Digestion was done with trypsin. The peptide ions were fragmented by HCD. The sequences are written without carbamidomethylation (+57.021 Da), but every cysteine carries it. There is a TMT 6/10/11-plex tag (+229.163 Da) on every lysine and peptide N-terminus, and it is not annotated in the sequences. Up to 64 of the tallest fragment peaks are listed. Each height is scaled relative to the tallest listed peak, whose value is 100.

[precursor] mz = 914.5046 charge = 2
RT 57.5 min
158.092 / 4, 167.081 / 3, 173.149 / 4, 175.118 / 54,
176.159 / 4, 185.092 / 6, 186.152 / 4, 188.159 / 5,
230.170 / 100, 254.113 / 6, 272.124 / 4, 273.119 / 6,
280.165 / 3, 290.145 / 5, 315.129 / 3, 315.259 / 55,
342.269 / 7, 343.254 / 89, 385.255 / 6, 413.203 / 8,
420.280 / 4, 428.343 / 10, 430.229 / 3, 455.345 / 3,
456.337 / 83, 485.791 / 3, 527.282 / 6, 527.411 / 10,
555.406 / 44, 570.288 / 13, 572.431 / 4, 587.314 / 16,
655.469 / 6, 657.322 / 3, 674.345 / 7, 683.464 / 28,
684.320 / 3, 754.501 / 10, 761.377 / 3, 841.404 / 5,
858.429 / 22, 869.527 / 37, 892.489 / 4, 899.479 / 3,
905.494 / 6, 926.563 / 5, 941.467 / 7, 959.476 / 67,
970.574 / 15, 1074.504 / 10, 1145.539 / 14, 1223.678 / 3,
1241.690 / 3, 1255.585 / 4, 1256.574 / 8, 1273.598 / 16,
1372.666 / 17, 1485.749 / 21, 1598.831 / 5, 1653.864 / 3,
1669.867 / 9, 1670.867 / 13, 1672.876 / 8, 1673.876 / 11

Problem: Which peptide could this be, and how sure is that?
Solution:
  ILVQADTPSSPSIDR, probability 99%

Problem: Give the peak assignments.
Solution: y1-NH3 at 158.092; int PS-H2O at 167.081; y1 at 175.118; int PS at 185.092; whole tag at 230.170; int PSS-H2O at 254.113; int PSS at 272.124; y2-NH3 at 273.119; y2 at 290.145; int QAD at 315.129; a1 at 315.259; b1 at 343.254; int PSID at 413.203; a2 at 428.343; b2 at 456.337; a3 at 527.411; b3 at 555.406; y5-NH3 at 570.288; y5 at 587.314; a4 at 655.469; y6-NH3 at 657.322; y6 at 674.345; b4 at 683.464; b5 at 754.501; y7 at 761.377; y8-NH3 at 841.404; y8 at 858.429; b6 at 869.527; prec-H2O++ at 905.494; y9-H2O at 941.467; y9 at 959.476; b7 at 970.574; y10 at 1074.504; y11 at 1145.539; b10-H2O at 1223.678; b10 at 1241.690; y12-H2O at 1255.585; y12-NH3 at 1256.574; y12 at 1273.598; y13 at 1372.666; y14 at 1485.749

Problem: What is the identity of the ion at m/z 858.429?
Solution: m/z 858.429 represents y8, namely the last 8 residues (PSSPSIDR), charge 1+.

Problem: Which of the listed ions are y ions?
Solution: y1, y2, y5, y6, y7, y8, y9, y10, y11, y12, y13 and y14.